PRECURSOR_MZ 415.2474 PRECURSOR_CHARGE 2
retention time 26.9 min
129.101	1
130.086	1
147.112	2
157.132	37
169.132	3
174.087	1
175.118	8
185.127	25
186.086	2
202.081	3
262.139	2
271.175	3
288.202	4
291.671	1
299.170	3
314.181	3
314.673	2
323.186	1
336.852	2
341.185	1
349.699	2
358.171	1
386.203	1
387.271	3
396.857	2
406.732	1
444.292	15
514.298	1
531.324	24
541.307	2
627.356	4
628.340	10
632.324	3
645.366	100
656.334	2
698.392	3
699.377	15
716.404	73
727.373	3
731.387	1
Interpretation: IANSGVLR (firm, 99%)
Mods: none
Monoisotopic mass: 828.4818 Da
Mass error: -1.8 ppm
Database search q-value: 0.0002
Peaks accounted for:
ion	m/z
y1	175.118
y2	288.202
y3	387.271
y4	444.292
y5	531.324
y6	645.366
y6^2	323.186
y7	716.404
b2	185.127
b3	299.170
b4	386.203
y5-17	514.298
y6-18	627.356
y6-17	628.340
y6-18^2	314.181
y6-17^2	314.673
y7-18	698.392
y7-17	699.377
y7-18^2	349.699
a2	157.132
a3	271.175
precursor-17^2	406.732
int(NS-28)	174.087
int(AN)	186.086
int(NS)	202.081
int(NSGV)	358.171

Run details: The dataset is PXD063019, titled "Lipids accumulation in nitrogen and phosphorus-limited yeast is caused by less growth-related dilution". Organisms in this study: Yarrowia lipolytica and Rhodotorula toruloides. Proteins were subjected to digestion with trypsin. The technique used to fragment the peptides was HCD.